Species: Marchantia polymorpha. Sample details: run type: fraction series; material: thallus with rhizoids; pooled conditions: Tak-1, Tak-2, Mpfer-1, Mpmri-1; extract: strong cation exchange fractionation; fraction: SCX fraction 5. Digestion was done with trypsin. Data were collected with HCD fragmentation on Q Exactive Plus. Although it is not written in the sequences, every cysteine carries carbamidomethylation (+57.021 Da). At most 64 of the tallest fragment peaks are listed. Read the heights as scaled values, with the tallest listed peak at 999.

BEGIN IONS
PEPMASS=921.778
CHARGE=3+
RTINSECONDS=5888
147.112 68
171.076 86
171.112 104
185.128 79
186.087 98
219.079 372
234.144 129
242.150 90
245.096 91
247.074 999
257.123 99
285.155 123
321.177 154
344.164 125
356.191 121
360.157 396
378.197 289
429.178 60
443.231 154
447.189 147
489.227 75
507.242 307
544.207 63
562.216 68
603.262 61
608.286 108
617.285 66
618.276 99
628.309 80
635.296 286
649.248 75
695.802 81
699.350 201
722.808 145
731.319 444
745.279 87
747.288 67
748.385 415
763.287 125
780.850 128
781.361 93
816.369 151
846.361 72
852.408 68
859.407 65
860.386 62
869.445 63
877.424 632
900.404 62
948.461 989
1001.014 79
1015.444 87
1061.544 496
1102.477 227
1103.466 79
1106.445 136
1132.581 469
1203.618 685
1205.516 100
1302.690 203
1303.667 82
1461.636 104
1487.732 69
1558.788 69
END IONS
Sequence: DMISDSNPM[+15.9949]VVANAVAALAEIQEGSSK
Conf.: very strong, 99%
Not ruled out: -
Chemical formula: C114H191N31O44S2
Matched intensity: 79%
From protein: Beta-adaptin-like protein (AXG93_1200s1350, A0A176WKW5)
Residues: 169-195
Measured neutral mass: 2762.312 Da
Order not fixed by the main ion series: D1-M2, P8-V10, A12-A14
Fragment ions: y1 at 147.112 | internal VA at 171.112 | internal AL at 185.128 | internal AN at 186.087 | a2 at 219.079 | y2 at 234.144 | internal IQ at 242.150 | internal PM[+15.9949] at 245.096 | b2 at 247.074 | internal ANA at 257.123 | internal VAN at 285.155 | y3 at 321.177 | internal PM[+15.9949]V at 344.164 | internal VANA at 356.191 | b3 at 360.157 | y4 at 378.197 | b4-H2O at 429.178 | internal PM[+15.9949]VV at 443.231 | b4 at 447.189 | y5-H2O at 489.227 | y5 at 507.242 | b5-H2O at 544.207 | b5 at 562.216 | y6-H2O at 617.285 | y6-NH3 at 618.276 | internal PM[+15.9949]VVAN at 628.309 | y6 at 635.296 | b6 at 649.248 | b7-H2O at 745.279 | y7 at 748.385 | b7 at 763.287 | y8-H2O at 859.407 | y8 at 877.424 | y9 at 948.461 | y20++ at 1001.014 | y10 at 1061.544 | b10 at 1106.445 | y11 at 1132.581 | y12 at 1203.618 | b11 at 1205.516 | y13 at 1302.690 | b14 at 1461.636